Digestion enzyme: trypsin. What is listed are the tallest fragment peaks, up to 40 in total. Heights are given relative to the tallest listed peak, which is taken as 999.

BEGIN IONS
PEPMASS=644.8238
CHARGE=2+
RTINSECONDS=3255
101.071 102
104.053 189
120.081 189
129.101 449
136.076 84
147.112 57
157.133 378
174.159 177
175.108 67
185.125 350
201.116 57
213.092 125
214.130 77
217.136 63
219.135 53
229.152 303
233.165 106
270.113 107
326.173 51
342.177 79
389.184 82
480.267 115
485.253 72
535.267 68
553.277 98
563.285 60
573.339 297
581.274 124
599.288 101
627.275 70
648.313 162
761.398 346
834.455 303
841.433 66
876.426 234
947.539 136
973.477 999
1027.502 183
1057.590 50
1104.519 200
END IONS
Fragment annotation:
y3: 485.253
y4: 648.313
y5: 761.398
y6: 876.426
y7: 973.477
y8: 1104.519
a2: 157.133
internal PDL: 326.173
imm. M: 104.053
imm. F: 120.081
imm. Y: 136.076
Top candidate: AIMPDLYFYR (confident)
Formula: C62H89N13O15S
Monoisotopic mass: 1287.6322 Da
Mass error: +0.7 ppm
Backbone bonds with an ion: 6 of 9
Measured neutral mass: 1287.633 Da
Residues the ladder does not order: A1-I2, F8-R10